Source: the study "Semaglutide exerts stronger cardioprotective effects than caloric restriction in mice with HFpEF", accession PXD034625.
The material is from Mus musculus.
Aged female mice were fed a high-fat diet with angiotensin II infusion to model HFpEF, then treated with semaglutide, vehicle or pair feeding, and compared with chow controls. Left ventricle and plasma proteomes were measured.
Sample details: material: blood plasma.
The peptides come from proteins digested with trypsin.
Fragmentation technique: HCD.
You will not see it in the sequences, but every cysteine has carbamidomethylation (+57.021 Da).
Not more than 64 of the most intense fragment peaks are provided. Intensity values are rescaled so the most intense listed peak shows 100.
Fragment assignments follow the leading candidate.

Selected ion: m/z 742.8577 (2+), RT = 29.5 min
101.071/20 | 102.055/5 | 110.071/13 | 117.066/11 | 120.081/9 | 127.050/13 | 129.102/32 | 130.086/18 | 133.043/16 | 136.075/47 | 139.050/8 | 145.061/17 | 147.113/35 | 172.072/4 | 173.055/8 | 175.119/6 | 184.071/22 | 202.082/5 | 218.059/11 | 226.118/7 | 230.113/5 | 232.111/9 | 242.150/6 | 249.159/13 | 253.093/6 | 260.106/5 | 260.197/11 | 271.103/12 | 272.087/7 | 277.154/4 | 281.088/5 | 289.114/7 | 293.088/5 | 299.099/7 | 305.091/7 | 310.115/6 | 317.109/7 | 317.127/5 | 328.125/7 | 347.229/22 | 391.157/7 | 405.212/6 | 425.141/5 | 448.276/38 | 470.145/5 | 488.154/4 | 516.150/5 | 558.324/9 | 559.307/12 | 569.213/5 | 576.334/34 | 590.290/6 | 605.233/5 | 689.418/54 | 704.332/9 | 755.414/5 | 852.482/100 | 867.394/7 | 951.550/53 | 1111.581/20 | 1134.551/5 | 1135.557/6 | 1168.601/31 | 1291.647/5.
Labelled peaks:
m/z 147.113: y1+ +K
m/z 260.197: y2+ +L
m/z 347.229: y3+ +S
m/z 448.276: y4+ +T
m/z 576.334: y5+ +Q
m/z 689.418: y6+ +L
m/z 852.482: y7+ +Y
m/z 951.550: y8+ +V
m/z 1111.581: y9+ +C
m/z 1168.601: y10+ +G
m/z 145.061: b2+ +GS
m/z 202.082: b3+ +G
m/z 317.109: b4+ +S(fo)
m/z 129.102: y1-H2O+
m/z 130.086: y1-NH3+
m/z 558.324: y5-H2O+
m/z 559.307: y5-NH3+
m/z 127.050: b2-H2O+
m/z 184.071: b3-H2O+
m/z 299.099: b4-H2O+
m/z 516.150: b6-H2O+
m/z 117.066: a2+
m/z 289.114: a4+
m/z 173.055: internal GS(fo)
m/z 218.059: internal GC
m/z 230.113: internal QT
m/z 232.111: internal CV-CO
m/z 242.150: internal LQ
m/z 249.159: internal YL-CO
m/z 260.106: internal CV
m/z 277.154: internal YL
m/z 317.127: internal GCV
m/z 405.212: internal YLQ
m/z 101.071: immonium Q
m/z 133.043: immonium C(cam)
m/z 136.075: immonium Y
Peptide call: GSGS(fo)GCVYLQTSLK (fairly confident, 90%)
Matched intensity: 80%
Source protein: Pregnancy zone protein (Pzp, Q61838)
Residues: 1334-1347
Species: Mus musculus
Observed mass: 1483.701 Da
Order taken from the database: G1-S2